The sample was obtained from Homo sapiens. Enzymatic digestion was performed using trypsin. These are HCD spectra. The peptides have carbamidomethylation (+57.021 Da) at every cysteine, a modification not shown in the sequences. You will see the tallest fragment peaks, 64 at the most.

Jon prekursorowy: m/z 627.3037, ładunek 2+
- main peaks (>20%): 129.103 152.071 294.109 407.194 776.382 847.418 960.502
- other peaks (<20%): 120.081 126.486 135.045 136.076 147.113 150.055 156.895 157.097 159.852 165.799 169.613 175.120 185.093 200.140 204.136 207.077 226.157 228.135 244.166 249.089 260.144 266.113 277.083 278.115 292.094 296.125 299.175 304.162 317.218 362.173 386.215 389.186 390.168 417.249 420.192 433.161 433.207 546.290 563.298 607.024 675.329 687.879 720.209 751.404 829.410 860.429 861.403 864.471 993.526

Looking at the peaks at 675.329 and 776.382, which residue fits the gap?
For a gap of 101.053, the match is threonine (T), with residue mass 101.048.

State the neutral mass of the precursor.
M = (m/z − 1.00728) × 2 = 1252.593 Da.

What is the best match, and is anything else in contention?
{"[Carbamyl]-YSLATEEIER": 0.99}

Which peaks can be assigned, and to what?
136.08: Imm-Y, 175.12: y1, 207.08: b1, 266.11: a2, 294.11: b2, 304.16: y2, 389.19: b3-H2O, 407.19: b3, 417.25: y3, 546.29: y4, 675.33: y5, 776.38: y6, 829.41: y7-H2O, 847.42: y7, 960.50: y8

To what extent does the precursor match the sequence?
The calculated m/z equals 627.3040; accordingly, the error equals -0.6 ppm.